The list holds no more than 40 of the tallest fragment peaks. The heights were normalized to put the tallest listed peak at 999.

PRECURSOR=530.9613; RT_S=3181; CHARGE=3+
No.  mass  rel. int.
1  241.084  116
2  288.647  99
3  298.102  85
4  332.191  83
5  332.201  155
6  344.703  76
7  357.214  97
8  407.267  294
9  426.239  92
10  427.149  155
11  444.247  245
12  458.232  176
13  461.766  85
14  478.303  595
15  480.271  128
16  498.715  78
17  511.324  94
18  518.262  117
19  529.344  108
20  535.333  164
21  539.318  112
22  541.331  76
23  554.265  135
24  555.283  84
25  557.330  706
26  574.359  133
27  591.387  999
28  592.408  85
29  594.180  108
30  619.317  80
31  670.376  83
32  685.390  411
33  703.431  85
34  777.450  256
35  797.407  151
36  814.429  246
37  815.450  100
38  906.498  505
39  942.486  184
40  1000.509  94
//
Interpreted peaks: 407.267: y3; 478.303: y4; 591.387: y5; 777.450: y6; 906.498: y7; 357.214: b3; 444.247: b4; 557.330: b5; 685.390: b6; 814.429: b7; 1000.509: b8; 574.359: y5-17; 426.239: b4-18; 539.318: b5-18; 797.407: b7-17; 518.262: int. E[+57.0215]IAF
Peptide call: KVESLQEE[+57.0215]IAFLK, probability 0.90
Molecular formula: C72H119N17O23
Precursor mass error: -2.8 ppm
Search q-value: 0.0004
Protein: Vimentin (VIM, P08670)
Location: 223-235
Species: Homo sapiens

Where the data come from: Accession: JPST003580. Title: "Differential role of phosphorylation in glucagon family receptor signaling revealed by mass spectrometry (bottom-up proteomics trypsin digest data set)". Sample from Homo sapiens. The proteins had been digested by trypsin.